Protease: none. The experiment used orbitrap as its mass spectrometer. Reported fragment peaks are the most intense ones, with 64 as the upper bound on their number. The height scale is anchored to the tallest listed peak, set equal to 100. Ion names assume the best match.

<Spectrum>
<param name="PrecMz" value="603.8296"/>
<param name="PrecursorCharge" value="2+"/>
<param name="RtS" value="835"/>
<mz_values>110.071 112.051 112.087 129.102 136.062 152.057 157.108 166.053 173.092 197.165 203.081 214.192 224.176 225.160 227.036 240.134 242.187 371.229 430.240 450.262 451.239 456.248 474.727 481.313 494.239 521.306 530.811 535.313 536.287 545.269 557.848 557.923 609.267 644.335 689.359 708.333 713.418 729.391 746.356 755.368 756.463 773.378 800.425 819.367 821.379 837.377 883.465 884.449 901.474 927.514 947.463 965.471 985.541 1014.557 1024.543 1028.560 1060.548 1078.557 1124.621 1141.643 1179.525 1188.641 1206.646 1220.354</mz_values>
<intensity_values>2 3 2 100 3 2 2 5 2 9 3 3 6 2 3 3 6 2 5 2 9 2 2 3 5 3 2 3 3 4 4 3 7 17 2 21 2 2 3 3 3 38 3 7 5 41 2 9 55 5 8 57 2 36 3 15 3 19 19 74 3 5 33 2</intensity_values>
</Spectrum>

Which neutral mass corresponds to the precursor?
1205.645 Da, where the mass equals 2 times (m/z − 1.00728).

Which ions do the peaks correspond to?
- 112.087: immonium R-NH3
- 166.053: y1
- 173.092: y2-CH4SO
- 214.192: a2
- 224.176: b2-H2O
- 225.160: b2-NH3
- 242.187: b2
- 371.229: internal LKE
- 430.240: y4-CH4SO
- 474.727: y8-NH3²⁺
- 481.313: b4-H2O
- 494.239: y4
- 521.306: b9²⁺
- 545.269: y5-CH4SO
- 609.267: y5
- 644.335: y6-CH4SO
- 708.333: y6
- 713.418: b6
- 773.378: y7-CH4SO
- 819.367: y7-H2O
- 837.377: y7
- 901.474: y8-CH4SO
- 947.463: y8-H2O
- 965.471: y8
- 1014.557: y9-CH4SO
- 1060.548: y9-H2O
- 1078.557: y9
- 1206.646: p

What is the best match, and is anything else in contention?
KLKEVDRTAM(ox)
ID confidence: 99%